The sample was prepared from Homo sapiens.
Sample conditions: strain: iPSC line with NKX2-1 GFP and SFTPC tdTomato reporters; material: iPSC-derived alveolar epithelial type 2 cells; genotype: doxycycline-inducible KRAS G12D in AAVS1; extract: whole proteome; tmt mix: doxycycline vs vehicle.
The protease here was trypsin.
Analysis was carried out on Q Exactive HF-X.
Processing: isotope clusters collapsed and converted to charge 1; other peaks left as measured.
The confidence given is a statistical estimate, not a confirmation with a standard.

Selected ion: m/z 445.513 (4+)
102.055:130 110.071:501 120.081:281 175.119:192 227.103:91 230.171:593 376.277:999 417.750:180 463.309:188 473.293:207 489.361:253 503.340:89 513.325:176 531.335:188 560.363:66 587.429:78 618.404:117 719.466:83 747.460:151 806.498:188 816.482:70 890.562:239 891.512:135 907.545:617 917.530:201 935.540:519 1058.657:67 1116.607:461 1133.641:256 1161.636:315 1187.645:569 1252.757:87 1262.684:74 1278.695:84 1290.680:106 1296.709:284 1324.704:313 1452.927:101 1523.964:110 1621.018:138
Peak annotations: 102.06 (immonium E), 230.17 (whole tag), 376.28 (y1+), 417.75 (b3++), 489.36 (y2+), 587.43 (b1+), 618.40 (y3+), 719.47 (a2+), 747.46 (b2+), 806.50 (a3+), 816.48 (b3-H2O+), 907.55 (a4+), 917.53 (b4-H2O+), 935.54 (b4+), 1133.64 (a6+), 1161.64 (b6+), 1262.68 (a7+), 1290.68 (b7+)
Best match: [+229.1629]-K[+229.1629]C[+57.0215]STPEEIK[+229.1629]
Probability: 99%
Formula: C69[13C]12H138N15[15N]3O23S; Backbone bonds with an ion: 7 of 8; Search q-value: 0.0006; Precursor neutral mass: 1778.023 Da; Stretches of unproven order: P5-E6